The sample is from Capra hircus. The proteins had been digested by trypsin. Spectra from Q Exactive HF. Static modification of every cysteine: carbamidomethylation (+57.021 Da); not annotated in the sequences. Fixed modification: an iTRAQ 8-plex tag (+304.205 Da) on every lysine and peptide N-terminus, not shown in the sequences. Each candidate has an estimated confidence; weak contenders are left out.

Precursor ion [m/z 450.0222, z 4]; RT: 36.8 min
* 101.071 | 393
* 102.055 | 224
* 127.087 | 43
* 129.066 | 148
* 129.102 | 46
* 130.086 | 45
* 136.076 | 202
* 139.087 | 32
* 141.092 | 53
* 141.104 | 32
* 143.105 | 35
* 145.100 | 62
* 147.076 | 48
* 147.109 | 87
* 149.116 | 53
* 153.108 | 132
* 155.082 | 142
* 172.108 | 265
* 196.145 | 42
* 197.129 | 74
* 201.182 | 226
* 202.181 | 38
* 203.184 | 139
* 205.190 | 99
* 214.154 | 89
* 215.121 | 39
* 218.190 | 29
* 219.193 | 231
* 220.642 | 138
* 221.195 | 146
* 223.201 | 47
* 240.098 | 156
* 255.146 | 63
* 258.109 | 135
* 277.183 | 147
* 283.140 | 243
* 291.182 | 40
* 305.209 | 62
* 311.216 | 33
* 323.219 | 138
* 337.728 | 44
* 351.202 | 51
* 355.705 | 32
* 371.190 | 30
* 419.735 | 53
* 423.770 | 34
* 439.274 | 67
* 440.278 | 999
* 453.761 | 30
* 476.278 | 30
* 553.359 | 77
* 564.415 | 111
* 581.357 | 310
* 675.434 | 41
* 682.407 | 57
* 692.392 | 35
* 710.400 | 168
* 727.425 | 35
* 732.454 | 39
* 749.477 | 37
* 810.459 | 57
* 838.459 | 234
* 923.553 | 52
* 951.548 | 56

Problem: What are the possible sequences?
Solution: YLEQLPGQLK
P(correct): 99%

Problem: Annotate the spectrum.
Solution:
| m/z | ion |
|---|---|
| 440.28 | a1 |
| 101.07 | Imm-Q |
| 581.36 | b2 |
| 283.14 | PGQ internal |
| 838.46 | b4 |
| 102.06 | Imm-E |
| 136.08 | Imm-Y |
| 710.40 | b3 |
| 553.36 | a2 |
| 810.46 | a4 |
| 682.41 | a3 |
| 951.55 | b5 |
| 923.55 | a5 |
| 675.43 | y3-NH3 |
| 732.45 | y4-NH3 |
| 749.48 | y4 |
| 692.39 | b3-H2O |
| 423.77 | y5^2+ |
| 371.19 | LEQ internal |